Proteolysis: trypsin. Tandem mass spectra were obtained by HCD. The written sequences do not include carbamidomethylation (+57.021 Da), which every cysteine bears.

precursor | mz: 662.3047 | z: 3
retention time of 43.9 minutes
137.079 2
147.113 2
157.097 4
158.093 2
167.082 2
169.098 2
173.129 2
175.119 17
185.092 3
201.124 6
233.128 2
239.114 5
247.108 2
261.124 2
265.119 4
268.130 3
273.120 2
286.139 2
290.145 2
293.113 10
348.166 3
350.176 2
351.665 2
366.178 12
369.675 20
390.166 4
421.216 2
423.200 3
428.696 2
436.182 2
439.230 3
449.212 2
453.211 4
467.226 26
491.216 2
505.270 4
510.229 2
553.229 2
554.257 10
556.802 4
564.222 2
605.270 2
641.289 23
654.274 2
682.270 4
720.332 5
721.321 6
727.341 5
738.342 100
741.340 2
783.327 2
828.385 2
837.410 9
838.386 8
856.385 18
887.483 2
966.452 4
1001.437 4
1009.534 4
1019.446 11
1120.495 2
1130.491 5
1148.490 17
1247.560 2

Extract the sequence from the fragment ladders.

Precursor neutral mass is 1983.892 Da (m/z 662.3047, charge state 3+).

The y-ion series, read from the C-terminus, with a start of 19.018 (water plus a proton):
y1 175.119: +156.101 = R
y2 290.145: +115.026 = D
y3 453.211: +163.066 = Y
y4 554.257: +101.046 = T
y5 641.289: +87.032 = S
y6 738.342: +97.053 = P
y7 837.410: +99.068 = V
y8 966.452: +129.042 = E
From the final y ion to the full peptide (MH+): 1018.45 = an unresolved gap

b series (read from the N-terminus; start 1.007, a proton):
b ion 366.178: +365.171 = an unresolved gap
b ion 467.226: +101.048 = T
b ion 727.341: +260.115 = a mass that would fit L/I + M(+15.99), or P + Y
b ion 856.385: +129.044 = E
b ion 1019.446: +163.061 = Y
b ion 1148.490: +129.044 = E
b ion 1247.560: +99.070 = V

From these steps alone: [365.171]T[260.115]EYEVPSTYDR.

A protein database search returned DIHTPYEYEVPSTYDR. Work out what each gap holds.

DIH accounts for the 365.171 gap (calc. 365.170).
PY accounts for the 260.115 gap (calc. 260.116).
Peptide mass: 1983.885 Da (calculated).

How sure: 99%
Ion assignments:
y1	175.119
y2	290.145
y3	453.211
y4	554.257
y5	641.289
y6	738.342
y6(2+)	369.675
y7	837.410
y8	966.452
b3	366.178
b4	467.226
b6	727.341
b7	856.385
b7(2+)	428.696
b8	1019.446
b8(2+)	510.229
b9	1148.490
b10	1247.560
y1-17	158.093
y2-17	273.120
y3-17	436.182
y6-18	720.332
y6-17	721.321
b3-18	348.166
b4-18	449.212
b8-18	1001.437
a2	201.124
a4	439.230
a7	828.385
a9	1120.495
internal PS-28	157.097
internal PS-18	167.082
internal PS	185.092
internal PY-28	233.128
internal HT	239.114
internal TY-18	247.108
internal PY	261.124
internal TY	265.119
internal PST-18	268.130
internal PST	286.139
internal YE	293.113
internal PYE	390.166
internal TPYE	491.216
internal PYEY	553.229
internal PYEYE	682.270